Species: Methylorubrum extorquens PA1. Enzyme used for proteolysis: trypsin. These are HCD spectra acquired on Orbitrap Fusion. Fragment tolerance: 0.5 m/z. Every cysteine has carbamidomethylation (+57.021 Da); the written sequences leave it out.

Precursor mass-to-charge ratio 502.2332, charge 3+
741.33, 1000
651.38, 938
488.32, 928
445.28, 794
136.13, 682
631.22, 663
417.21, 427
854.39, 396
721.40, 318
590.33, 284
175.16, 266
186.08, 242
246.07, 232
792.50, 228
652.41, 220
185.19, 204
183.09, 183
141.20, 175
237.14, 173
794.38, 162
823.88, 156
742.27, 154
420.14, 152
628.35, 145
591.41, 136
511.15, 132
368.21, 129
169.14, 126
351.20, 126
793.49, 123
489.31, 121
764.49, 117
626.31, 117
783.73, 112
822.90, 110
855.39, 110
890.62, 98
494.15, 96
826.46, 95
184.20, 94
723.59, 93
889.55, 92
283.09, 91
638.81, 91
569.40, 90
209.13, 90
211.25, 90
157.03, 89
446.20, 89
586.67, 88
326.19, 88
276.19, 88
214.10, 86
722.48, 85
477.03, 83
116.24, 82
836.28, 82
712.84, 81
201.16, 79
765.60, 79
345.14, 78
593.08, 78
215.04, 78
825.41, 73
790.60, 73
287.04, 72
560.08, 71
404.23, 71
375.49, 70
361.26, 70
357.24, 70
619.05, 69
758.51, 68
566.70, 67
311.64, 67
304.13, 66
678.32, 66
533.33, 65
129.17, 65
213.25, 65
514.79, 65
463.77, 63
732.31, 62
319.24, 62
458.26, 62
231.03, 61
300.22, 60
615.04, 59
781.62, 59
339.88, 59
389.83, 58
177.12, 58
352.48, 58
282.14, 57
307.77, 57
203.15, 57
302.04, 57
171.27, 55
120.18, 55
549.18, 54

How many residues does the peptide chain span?
A total of 13 residues.

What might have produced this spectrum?
1. HVGGCDDLYALER (prob. 99%)

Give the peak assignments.
136.13 = Imm-Y | 175.16 = y1 | 209.13 = a2 or y3²⁺ | 237.14 = b2 | 276.19 = b3-H2O | 304.13 = y2 | 326.19 = y5²⁺ | 351.20 = b4 | 417.21 = y3 | 488.32 = y4 | 489.31 = y4 13C | 511.15 = b5 | 626.31 = b6 | 651.38 = y5 | 652.41 = y5 13C | 741.33 = b7 | 742.27 = b7 13C | 764.49 = y6 | 854.39 = b8 | 855.39 = b8 13C

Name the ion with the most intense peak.
Identity of m/z 741.33: b7 - the first 7 residues (HVGGCDD), charge 1+.

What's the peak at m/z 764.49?
Ion y6 is the peak at m/z 764.49: the last 6 residues (LYALER), charge 1+.